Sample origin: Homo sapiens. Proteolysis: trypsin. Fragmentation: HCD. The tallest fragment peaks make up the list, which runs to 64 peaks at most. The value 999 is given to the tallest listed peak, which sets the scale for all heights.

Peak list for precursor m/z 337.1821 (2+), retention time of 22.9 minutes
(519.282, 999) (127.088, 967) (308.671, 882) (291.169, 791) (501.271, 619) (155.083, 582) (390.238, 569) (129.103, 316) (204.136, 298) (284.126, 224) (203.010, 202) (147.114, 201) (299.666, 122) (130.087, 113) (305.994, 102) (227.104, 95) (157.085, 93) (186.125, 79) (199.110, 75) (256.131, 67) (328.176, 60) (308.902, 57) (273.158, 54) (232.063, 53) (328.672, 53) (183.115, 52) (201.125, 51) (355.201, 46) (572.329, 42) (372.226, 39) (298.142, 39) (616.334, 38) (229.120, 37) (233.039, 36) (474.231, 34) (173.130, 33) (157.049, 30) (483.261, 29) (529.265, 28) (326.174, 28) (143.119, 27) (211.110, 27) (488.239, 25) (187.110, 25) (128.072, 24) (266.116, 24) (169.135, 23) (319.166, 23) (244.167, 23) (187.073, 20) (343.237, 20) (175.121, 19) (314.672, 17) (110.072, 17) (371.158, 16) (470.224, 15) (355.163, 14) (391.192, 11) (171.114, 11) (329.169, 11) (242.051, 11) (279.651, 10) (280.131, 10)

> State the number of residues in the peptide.
It contains 7 residues.

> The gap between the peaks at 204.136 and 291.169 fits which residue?
The two peaks differ by 87.033; this matches serine (S), residue mass 87.032.

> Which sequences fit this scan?
GPEVSGK
Confidence in the match: very high, 99%
Other contenders: n/a

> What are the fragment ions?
{"y1": 147.114, "y2": 204.136, "y3": 291.169, "y4": 390.238, "y5": 519.282, "y6": 616.334, "y6 2+": 308.671, "b2": 155.083, "b3": 284.126, "b5": 470.224, "y1-H2O": 129.103, "y1-NH3": 130.087, "y2-H2O": 186.125, "y2-NH3": 187.110, "y3-H2O": 273.158, "y4-H2O": 372.226, "y5-H2O": 501.271, "y6-H2O 2+": 299.666, "b3-H2O": 266.116, "a2": 127.088, "a3": 256.131, "precursor-H2O 2+": 328.176, "precursor-NH3 2+": 328.672, "PE-CO internal": 199.110, "EV-CO internal": 201.125, "EV-H2O internal": 211.110, "PE internal": 227.104, "EV internal": 229.120, "PEV internal": 326.174}

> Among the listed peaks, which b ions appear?
b2, b3 and b5.

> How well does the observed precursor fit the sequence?
With a calculated m/z of 337.1794, the error comes to +8.0 ppm.

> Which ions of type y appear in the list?
y1, y2, y3, y4, y5 and y6.